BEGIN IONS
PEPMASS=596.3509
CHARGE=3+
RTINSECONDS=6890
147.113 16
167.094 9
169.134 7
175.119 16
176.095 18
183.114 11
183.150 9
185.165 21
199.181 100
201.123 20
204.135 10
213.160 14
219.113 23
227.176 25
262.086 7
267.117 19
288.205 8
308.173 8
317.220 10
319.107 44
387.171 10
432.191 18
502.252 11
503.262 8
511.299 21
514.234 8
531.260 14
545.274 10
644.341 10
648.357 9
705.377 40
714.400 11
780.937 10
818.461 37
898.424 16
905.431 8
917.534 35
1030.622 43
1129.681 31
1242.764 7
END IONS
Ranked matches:
1. LLGNM(+15.99)IVIVLGHH(+57.02)LGK: 85%
2. another sequence or form: 15%
PTMs: oxidation on M5 and carbamidomethylation on H13
Formula: C81H139N23O20S
Cleavages seen: 12 of 15
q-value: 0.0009
Order taken from the database: G3-M5
Labelled peaks:
147.11	y1+
204.14	y2+
317.22	y3+
511.30	y4+
648.36	y5+
705.38	y6+
818.46	y7+
917.53	y8+
1030.62	y9+
1129.68	y10+
1242.76	y11+
780.94	y14++
227.18	b2+
545.27	b5+
199.18	a2+
185.17	internal-IV-CO
213.16	internal-IV
262.09	internal-NM(+15.99)
308.17	internal-H(+57.02)L
319.11	internal-GNM(+15.99)
432.19	internal-LGNM(+15.99)
502.25	internal-LGHH(+57.02)

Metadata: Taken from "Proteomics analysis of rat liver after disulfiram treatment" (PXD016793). Organism of origin: Rattus norvegicus. Sample details: strain: Sprague-Dawley; material: liver; treatment: none (standard diet alone); dose: 0 mg/kg body weight; medium: standard diet; time: 12 weeks. Protein digestion was performed with trypsin. Spectra were recorded on Q Exactive using HCD fragmentation.